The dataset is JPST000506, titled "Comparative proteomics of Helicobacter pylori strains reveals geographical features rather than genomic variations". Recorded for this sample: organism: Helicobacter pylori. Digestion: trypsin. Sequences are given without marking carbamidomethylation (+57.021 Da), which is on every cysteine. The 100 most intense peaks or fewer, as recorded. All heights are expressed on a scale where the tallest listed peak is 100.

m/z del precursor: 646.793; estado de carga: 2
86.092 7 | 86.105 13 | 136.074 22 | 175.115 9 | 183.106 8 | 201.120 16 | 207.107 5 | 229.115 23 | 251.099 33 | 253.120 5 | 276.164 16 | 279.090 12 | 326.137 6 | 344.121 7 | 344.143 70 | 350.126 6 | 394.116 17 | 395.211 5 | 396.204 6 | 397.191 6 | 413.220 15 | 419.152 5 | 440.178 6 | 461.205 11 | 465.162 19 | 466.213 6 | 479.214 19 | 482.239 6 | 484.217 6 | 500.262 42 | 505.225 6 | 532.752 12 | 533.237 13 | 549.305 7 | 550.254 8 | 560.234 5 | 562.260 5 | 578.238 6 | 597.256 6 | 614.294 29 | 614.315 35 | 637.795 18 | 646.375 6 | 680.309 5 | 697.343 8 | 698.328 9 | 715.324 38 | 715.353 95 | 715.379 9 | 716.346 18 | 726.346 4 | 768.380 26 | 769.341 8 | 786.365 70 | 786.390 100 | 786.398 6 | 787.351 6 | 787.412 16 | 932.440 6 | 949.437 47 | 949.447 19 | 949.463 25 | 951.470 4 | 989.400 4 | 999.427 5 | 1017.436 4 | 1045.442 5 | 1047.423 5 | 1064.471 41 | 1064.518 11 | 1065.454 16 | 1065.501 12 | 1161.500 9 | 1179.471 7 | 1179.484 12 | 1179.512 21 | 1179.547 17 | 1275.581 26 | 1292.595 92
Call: LDDYATNSHTR
Assignment confidence: confident
Molecular formula: C53H81N17O21 | Bond coverage: 9 of 10 | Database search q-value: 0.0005 | Protein match: Cytotoxin associated protein A (cagA, Q14U69) | Measured neutral mass: 1291.571 Da | Stretches of unproven order: T10-R11
Peaks accounted for: 136.074 (immonium Y); 201.120 (a2); 229.115 (b2); 276.164 (y2); 326.137 (b3-H2O); 344.143 (b3); 395.211 (y3-H2O); 396.204 (y3-NH3); 413.220 (y3); 465.162 (DDYA internal); 466.213 (y8-H2O++); 482.239 (y4-H2O); 500.262 (y4); 560.234 (b5-H2O); 578.238 (b5); 614.294 (y5); 637.795 (parent-H2O++); 697.343 (y6-H2O); 698.328 (y6-NH3); 715.353 (y6); 768.380 (y7-H2O); 769.341 (y7-NH3); 786.390 (y7); 932.440 (y8-NH3); 949.447 (y8); 999.427 (b9-H2O); 1017.436 (b9); 1064.471 (y9); 1161.500 (y10-H2O); 1179.512 (y10)